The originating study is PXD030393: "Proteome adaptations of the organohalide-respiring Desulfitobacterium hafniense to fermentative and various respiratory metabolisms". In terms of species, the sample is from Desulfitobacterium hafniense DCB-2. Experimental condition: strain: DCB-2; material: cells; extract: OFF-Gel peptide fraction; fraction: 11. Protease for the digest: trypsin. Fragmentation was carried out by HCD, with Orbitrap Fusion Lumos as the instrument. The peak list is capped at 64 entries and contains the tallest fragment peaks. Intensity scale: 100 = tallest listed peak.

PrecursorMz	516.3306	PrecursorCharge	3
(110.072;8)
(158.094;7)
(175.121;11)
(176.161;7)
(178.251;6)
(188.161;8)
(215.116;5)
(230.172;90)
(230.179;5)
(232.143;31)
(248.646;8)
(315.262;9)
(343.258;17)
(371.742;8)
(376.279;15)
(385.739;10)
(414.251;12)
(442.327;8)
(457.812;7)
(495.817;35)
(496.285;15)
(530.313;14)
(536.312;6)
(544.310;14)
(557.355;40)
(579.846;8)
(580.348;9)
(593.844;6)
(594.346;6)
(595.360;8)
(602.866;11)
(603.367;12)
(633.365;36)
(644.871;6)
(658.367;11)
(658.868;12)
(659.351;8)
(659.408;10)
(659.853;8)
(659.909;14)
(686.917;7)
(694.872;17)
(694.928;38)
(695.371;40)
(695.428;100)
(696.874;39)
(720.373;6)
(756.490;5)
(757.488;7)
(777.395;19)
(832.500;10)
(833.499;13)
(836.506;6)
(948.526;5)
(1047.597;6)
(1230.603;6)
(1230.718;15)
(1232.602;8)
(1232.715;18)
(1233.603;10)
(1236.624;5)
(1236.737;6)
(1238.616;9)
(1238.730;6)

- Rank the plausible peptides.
  1. (tmt)-LVDK(tmt)PC(cam)K(tmt), very strong

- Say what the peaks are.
  376.279 y_1
536.312 y_2
633.365 y_3
495.817 y_4^2+
602.866 y_6^2+
343.258 b_1
442.327 b_2
557.355 b_3
457.812 b_4^2+
315.262 a_1
230.172 whole tag
603.367 y_6^2+ iso1

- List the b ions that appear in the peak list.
  b1, b2, b3 and b4.

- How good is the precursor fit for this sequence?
  m/z calculated: 516.3246. Resulting error: +11.5 ppm.

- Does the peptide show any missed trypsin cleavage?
  No missed cleavages.